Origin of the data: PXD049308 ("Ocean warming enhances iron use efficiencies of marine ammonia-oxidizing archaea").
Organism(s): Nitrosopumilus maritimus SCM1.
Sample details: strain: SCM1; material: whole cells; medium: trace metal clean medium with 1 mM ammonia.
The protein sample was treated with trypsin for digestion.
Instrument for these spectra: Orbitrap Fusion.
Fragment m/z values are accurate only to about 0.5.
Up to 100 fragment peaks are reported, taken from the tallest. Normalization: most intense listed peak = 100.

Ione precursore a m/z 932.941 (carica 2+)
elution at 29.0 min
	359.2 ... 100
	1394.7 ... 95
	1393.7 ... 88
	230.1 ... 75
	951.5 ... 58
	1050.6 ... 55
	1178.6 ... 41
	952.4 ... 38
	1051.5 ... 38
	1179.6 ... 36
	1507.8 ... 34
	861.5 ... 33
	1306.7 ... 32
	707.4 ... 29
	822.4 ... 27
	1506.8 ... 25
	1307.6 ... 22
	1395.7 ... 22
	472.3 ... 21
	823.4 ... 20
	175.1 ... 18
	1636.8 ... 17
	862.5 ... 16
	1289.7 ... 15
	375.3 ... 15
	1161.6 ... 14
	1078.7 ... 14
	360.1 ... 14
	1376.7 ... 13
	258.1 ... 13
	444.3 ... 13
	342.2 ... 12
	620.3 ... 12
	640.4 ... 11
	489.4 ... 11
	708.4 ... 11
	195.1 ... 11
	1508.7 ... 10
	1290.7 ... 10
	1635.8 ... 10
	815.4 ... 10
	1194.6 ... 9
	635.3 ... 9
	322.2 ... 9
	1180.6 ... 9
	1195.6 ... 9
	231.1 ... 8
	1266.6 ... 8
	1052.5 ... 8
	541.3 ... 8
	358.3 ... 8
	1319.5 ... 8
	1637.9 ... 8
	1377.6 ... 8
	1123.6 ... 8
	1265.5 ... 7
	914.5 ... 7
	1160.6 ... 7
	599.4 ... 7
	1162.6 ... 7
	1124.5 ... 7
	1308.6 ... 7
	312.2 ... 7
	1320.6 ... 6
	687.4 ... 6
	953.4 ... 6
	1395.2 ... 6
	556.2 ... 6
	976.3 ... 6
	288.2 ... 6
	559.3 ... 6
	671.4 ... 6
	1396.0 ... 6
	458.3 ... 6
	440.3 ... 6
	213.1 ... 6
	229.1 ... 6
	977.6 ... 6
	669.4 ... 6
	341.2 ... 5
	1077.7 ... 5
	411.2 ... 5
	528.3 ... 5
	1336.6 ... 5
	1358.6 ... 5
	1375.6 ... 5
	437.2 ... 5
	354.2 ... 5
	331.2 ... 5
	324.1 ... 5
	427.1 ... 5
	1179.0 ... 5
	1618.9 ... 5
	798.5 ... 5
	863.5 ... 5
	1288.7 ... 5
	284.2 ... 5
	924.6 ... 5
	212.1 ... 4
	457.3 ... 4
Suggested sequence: TQEISQQVEDSMNSIR
P(correct): 99%
Modified residues: none; Molecular formula: C74H125N23O31S; Calculated mass: 1863.8633 Da; Share of listed intensity explained: 67%; Cleavages seen: 14 of 15; Protein match: Chemotaxis protein (Nmar_0445, A9A5E2); Residues: 137-152; Protein's organism: Nitrosopumilus maritimus; Measured neutral mass: 1863.867 Da
Ions assigned:
y1	175.1
b2-H2O	212.1
b2-NH3	213.1
b2	230.1
y2	288.2
a3	331.2
b3-H2O	341.2
b3-NH3	342.2
y3-NH3	358.3
b3	359.2
b3 13C	360.1
y3	375.3
a4	444.3
b4	472.3
y4	489.4
b5-H2O	541.3
b5	559.3
y5	620.3
b6-H2O	669.4
b6	687.4
y6	707.4
y6 13C	708.4
b7-NH3	798.5
b7	815.4
y7	822.4
b8	914.5
y8	951.5
y8 13C	952.4
y9	1050.6
y9 13C	1051.5
y10-H2O	1160.6
y10-NH3	1161.6
y10-NH3 13C	1162.6
y10	1178.6
y11-H2O	1288.7
y11-NH3	1289.7
y11-NH3 13C	1290.7
y11	1306.7
y11 13C	1307.6
b12-H2O	1358.6
y12-H2O	1375.6
b12	1376.7
b12 13C	1377.6
y12	1393.7
y12 13C	1394.7
y13	1506.8
y14	1635.8